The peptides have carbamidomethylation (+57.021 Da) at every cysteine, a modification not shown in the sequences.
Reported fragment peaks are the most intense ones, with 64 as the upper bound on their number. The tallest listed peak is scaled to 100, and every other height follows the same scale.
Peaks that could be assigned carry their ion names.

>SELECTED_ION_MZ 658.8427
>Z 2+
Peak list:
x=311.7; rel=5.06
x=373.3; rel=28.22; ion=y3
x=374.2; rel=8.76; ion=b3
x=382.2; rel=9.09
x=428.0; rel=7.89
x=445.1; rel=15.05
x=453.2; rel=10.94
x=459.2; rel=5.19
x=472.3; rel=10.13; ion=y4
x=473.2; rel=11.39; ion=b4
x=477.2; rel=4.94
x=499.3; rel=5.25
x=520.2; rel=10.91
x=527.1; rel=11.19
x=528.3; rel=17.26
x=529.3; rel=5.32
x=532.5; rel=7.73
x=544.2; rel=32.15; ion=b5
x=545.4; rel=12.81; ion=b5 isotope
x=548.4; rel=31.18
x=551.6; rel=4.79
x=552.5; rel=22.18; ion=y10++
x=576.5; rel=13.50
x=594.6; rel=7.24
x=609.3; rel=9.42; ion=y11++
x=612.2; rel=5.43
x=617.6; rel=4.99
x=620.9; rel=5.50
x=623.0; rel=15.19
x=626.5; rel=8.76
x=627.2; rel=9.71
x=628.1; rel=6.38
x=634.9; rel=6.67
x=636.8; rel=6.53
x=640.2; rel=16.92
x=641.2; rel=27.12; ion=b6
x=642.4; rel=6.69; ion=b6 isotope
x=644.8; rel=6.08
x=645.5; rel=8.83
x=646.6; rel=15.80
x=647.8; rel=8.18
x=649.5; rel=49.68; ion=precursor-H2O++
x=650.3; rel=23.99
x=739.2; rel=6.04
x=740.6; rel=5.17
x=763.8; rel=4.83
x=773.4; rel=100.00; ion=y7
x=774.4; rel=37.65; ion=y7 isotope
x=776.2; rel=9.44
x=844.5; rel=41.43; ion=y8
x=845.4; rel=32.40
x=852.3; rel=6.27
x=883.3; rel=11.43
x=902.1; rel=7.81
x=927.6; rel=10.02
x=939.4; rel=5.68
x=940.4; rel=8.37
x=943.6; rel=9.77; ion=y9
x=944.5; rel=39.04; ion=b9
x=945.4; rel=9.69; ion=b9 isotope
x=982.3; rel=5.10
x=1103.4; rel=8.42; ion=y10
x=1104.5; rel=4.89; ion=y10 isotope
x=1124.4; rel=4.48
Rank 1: VNCVAPGFVPTR [almost certain]
Mods: only the fixed ones
Calculated mass: 1315.6707 Da
Error: +0.1 ppm
Matched intensity: 52%
Cleavages seen: 8 of 11
Source protein: Uncharacterized protein (KP509_01G052800, A0A8T2VGK5)
Residues: 184-195
Protein's organism: Ceratopteris richardii

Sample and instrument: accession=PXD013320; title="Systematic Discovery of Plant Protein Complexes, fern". The analysed material came from Ceratopteris richardii. Sample details: run type: fraction series; material: frond extract; extract: native extract, size exclusion chromatography. Cleavage enzyme: trypsin. Recorded on Orbitrap Fusion. Fragment masses are of low resolution, good to about 0.5 m/z.